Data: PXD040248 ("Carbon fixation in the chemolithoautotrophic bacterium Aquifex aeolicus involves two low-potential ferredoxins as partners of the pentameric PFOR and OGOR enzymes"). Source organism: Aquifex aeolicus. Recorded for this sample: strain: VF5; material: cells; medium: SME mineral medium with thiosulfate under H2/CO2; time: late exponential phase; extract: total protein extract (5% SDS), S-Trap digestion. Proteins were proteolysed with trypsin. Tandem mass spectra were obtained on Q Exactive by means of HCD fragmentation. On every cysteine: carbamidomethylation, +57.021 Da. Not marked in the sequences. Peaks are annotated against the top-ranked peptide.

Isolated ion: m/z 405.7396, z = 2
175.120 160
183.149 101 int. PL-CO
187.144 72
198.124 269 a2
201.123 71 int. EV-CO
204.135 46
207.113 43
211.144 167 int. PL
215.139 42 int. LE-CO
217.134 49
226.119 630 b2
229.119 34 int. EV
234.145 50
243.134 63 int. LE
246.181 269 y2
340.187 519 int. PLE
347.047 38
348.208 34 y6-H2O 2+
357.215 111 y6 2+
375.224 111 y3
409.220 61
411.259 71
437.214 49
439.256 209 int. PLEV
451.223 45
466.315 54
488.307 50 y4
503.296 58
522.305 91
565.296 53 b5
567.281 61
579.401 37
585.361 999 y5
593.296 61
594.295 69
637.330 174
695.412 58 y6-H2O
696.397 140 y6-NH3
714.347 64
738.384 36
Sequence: PQPLEVK
Est. probability: 98%
Runners-up: none close
Modifications: none
Elemental formula: C37H63N9O11
Monoisotopic mass: 809.4647 Da
Error: -0.1 ppm
Intensity explained: 74%
From protein: Large ribosomal subunit protein uL13 (rplM, O67722)
Location: 137-143
Organism: Aquifex aeolicus
Order not shown by the fragments: V6-K7